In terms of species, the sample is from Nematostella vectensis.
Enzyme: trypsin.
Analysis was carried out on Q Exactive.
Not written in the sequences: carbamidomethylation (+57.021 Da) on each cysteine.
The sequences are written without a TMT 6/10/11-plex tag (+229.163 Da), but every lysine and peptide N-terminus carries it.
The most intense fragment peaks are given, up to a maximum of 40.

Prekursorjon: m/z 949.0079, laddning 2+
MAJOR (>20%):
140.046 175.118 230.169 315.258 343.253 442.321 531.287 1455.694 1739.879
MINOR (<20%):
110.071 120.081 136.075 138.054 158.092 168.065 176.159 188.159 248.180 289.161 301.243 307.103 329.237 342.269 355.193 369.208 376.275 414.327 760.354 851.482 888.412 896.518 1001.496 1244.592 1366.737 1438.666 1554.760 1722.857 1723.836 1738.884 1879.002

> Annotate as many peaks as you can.
158.092 (y1-NH3), 175.118 (y1), 230.169 (tag ion), 289.161 (y3), 315.258 (a1), 343.253 (b1), 414.327 (a2), 442.321 (b2), 531.287 (y5), 760.354 (y8), 888.412 (y9), 896.518 (b6), 1001.496 (y10), 1244.592 (y12), 1366.737 (b11), 1438.666 (y14-NH3), 1455.694 (y14), 1554.760 (y15)

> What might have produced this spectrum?
IVPNGWIQGGDIEGGR 0.99

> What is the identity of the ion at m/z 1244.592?
The identity of the m/z 1244.592 peak is y12: the last 12 residues (GWIQGGDIEGGR), charge 1+.